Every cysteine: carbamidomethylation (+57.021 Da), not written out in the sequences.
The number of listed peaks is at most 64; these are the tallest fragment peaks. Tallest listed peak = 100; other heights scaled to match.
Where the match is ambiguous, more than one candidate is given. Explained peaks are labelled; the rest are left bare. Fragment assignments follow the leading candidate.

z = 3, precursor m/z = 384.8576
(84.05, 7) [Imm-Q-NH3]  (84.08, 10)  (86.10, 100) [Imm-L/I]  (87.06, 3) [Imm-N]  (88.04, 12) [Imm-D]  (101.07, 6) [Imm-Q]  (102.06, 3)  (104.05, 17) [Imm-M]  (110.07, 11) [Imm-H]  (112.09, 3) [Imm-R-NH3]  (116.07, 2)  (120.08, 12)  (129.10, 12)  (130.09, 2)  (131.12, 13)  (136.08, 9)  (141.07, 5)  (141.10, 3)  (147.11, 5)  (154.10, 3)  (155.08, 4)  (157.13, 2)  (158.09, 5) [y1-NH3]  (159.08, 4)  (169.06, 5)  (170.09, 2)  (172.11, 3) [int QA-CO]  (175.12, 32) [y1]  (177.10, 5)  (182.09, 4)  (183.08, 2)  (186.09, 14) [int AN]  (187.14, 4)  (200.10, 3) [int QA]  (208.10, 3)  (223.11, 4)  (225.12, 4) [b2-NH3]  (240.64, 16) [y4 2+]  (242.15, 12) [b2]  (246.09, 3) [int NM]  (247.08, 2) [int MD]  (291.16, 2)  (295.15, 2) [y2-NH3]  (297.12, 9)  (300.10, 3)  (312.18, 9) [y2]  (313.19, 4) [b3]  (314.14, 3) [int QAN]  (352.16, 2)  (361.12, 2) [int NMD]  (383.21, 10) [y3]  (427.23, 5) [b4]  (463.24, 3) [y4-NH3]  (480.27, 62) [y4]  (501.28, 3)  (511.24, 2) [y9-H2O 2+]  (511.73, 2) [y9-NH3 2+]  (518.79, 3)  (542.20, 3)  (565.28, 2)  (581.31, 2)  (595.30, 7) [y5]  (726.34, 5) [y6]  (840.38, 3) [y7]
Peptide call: IQANMDPAHR
Conf.: very strong, 99%
Mods: none; Share of listed intensity explained: 72%; Neutral mass: 1151.551 Da; Order taken from the database: I1-Q2

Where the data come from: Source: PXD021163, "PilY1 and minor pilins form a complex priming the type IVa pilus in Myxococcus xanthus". The sample was taken from Myxococcus xanthus DK 1622. The digest was prepared with trypsin. Acquisition was done on Q Exactive.